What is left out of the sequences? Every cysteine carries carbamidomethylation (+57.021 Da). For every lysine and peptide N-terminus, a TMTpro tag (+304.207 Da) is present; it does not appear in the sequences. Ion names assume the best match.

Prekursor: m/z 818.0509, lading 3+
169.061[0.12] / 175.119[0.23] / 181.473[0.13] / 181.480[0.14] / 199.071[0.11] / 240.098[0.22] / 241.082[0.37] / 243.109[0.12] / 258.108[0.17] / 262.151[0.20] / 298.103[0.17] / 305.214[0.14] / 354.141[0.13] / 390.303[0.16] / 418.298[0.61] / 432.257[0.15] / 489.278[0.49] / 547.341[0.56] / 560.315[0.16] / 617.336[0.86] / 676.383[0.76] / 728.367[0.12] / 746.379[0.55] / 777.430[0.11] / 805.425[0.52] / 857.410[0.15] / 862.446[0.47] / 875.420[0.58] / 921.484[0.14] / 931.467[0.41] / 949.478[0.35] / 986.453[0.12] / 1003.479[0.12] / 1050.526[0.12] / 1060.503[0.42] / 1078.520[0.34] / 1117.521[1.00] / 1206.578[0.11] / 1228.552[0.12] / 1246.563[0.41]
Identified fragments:
mz,ion
175.119,y(1)
262.151,y(2)
432.257,y(4)
489.278,y(5)
560.315,y(6)
617.336,y(7)
746.379,y(8)
875.420,y(9)
1003.479,y(10)
1060.503,y(11)
1117.521,y(12)
1246.563,y(13)
418.298,b(1)
547.341,b(2)
676.383,b(3)
805.425,b(4)
862.446,b(5)
949.478,b(6)
1078.520,b(7)
1206.578,b(8)
728.367,y(8)-H2O
857.410,y(9)-H2O
986.453,y(10)-NH3
1228.552,y(13)-H2O
931.467,b(6)-H2O
390.303,a(1)
777.430,a(4)
921.484,a(6)
1050.526,a(7)
240.098,internal-EQ-H2O
243.109,internal-GGQ
258.108,internal-EQ
305.214,cleaved tag
First choice: IEEEGSEQEGGQEEGAGGLSR [99%]
Precursor mass error: -0.5 ppm
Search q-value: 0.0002
Protein: KN motif and ankyrin repeat domain-containing protein 4 (Kank4, Q6P9J5)
Location: 504-524
Neutral mass: 2451.131 Da
Residues whose order the peaks leave open: G18-L19

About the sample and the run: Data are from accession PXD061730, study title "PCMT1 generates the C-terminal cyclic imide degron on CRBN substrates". Species listed for the study: Homo sapiens and Mus musculus. Experimental condition: run type: fraction series; material: hippocampus; tmt channels: wild type and Crbn knockout mice (4 each); fraction: 10. Proteolytic enzyme: trypsin. MS/MS on Orbitrap Eclipse, fragmentation by HCD.